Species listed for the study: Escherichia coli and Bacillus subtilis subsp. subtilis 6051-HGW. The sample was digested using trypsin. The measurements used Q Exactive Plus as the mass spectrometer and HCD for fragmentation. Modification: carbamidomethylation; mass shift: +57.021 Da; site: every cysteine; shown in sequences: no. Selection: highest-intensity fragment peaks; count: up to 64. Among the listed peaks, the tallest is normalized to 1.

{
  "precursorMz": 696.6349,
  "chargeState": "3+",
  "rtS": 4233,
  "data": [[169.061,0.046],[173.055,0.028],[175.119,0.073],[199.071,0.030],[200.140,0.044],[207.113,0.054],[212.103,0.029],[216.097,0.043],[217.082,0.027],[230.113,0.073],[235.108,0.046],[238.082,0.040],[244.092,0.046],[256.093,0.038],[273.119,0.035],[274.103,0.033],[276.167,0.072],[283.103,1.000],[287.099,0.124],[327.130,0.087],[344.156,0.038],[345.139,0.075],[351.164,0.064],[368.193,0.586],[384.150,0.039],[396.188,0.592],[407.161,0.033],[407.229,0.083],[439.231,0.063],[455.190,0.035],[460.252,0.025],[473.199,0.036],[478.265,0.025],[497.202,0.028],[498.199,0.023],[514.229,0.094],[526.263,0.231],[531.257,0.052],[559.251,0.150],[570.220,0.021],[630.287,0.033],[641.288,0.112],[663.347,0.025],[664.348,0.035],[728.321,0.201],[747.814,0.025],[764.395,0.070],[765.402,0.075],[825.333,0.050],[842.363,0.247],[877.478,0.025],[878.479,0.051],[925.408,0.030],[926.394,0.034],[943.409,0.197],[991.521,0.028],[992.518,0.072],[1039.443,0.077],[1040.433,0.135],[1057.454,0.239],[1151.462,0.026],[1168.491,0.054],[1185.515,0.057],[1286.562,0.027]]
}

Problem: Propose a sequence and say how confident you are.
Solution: (pyro)-QGNLYAGDTQNTNSDSYTR
Assignment confidence: 99%

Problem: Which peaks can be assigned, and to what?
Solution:
b2 169.061
y1 175.119
int(DT-H2O) 199.071
int(YA-CO) 207.113
int(TQ-H2O) 212.103
int(NT) 216.097
int(DT) 217.082
int(TQ) 230.113
int(YA) 235.108
int(AGD) 244.092
int(GDT-H2O) 256.093
int(GDT) 274.103
y2 276.167
b3 283.103
int(DTQ-H2O) 327.130
int(TQN) 344.156
int(DTQ) 345.139
a4 368.193
b4 396.188
y3 439.231
y4 526.263
a5 531.257
b5 559.251
b6 630.287
y5 641.288
y6 728.321
y7-NH3 825.333
y7 842.363
y8-H2O 925.408
y8 943.409
y9-H2O 1039.443
y9-NH3 1040.433
y9 1057.454
y10-NH3 1168.491
y10 1185.515
y11 1286.562
Probably mixed in: DGNLNLTGQAPYK (2+), giving b2 173.055, b3 287.099, y3 407.229, y4 478.265, b5 514.229, y6 663.347, y7 764.395, y8 877.478, y9 991.521